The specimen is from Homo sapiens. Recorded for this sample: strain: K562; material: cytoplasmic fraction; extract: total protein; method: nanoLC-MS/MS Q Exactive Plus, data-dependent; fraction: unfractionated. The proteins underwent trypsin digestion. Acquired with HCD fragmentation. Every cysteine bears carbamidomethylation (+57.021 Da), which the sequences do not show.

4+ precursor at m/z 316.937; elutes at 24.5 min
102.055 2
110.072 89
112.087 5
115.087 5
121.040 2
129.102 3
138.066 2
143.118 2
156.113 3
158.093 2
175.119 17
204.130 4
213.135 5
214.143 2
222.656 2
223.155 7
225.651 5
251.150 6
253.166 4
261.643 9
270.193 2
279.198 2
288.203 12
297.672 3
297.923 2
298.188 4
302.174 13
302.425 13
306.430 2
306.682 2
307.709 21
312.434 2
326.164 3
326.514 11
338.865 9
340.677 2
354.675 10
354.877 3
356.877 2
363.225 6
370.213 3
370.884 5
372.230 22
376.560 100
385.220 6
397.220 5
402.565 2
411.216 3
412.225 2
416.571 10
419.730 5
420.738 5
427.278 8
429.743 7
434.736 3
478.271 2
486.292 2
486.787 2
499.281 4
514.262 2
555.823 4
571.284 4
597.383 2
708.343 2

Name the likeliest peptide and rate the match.
HLRDEGLRLR (99%)

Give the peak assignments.
102.055 is imm. E, 110.072 is imm. H, 112.087 is imm. R-NH3, 158.093 is y1-NH3, 175.119 is y1, 204.130 is b3++, 214.143 is y3-NH3++, 222.656 is y3++, 223.155 is a2, 251.150 is b2, 261.643 is b4++, 270.193 is y2-H2O, 279.198 is y4++, 288.203 is y2, 307.709 is y5++, 312.434 is precursor-H2O++++, 326.164 is b5++, 326.514 is b8+++, 338.865 is y8+++, 354.675 is b6++, 363.225 is y6-H2O++, 372.230 is y6++, 376.560 is y9+++, 385.220 is int(LRD), 411.216 is b7++, 420.738 is y7-H2O++, 427.278 is y3-NH3, 429.743 is y7++, 499.281 is y8-NH3++, 514.262 is int(LRDE), 555.823 is y9-NH3++, 597.383 is y5-NH3, 708.343 is b6

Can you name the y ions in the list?
y1, y2, y3, y4, y5, y6, y7, y8 and y9.

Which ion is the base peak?
The peak at m/z 376.560 is assigned to y9+++, which represents the last 9 residues (LRDEGLRLR), charge 3+.

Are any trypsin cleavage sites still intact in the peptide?
2 missed, following R3 and R8.

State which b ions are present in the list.
b2, b3, b4, b5, b6, b7 and b8.